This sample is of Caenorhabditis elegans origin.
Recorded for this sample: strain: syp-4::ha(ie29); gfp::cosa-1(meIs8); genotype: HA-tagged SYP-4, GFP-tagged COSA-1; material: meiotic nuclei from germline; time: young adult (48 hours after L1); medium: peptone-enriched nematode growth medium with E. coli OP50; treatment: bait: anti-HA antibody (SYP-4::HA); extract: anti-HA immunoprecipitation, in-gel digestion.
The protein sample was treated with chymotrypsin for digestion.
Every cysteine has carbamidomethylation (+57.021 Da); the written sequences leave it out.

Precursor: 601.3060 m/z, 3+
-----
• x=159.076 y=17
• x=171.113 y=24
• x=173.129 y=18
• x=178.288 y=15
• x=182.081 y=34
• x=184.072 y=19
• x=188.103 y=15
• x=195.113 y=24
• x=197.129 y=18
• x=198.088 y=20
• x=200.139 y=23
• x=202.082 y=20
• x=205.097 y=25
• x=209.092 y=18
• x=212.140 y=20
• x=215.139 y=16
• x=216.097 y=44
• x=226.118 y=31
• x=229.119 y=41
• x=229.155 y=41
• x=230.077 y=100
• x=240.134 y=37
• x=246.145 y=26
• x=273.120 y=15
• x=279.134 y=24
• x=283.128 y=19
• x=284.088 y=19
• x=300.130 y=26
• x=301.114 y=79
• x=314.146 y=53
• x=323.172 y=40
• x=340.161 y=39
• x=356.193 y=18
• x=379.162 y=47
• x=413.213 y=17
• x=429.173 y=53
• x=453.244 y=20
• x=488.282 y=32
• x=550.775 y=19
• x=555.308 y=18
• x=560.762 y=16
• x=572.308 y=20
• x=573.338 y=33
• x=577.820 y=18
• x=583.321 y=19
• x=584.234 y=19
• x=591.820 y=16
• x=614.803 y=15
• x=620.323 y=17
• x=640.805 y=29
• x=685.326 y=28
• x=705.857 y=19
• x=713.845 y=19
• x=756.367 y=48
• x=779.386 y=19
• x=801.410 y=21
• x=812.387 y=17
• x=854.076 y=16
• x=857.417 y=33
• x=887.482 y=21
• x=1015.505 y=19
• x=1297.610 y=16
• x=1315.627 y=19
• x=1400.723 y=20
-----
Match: NDAQKQATKDAGSIAGLN
Assignment confidence: near certain, 99%
Modified residues: none
Elemental formula: C73H124N24O29
Explained intensity: 38%
Backbone bonds with an ion: 11 of 17
Source protein: Endoplasmic reticulum chaperone BiP homolog (hsp-4, P20163)
Location: 179-196
Observed mass: 1800.896 Da
Termini: one end was not made by the enzyme
Stretches of unproven order: N1-D2, K9-D10, A11-G12, I14-G16, L17-N18
Identified fragments: 198.088 int AGS-H2O, 202.082 a2, 216.097 int AGS, 229.119 y2-NH3, 230.077 b2, 246.145 y2, 273.120 a3, 279.134 b5++, 284.088 b3-NH3, 301.114 b3, 356.193 y4-H2O, 429.173 b4, 550.775 b10++, 614.803 b12++, 685.326 b6, 705.857 b14-H2O++, 756.367 b7, 857.417 b8, 1297.610 b13-H2O, 1315.627 b13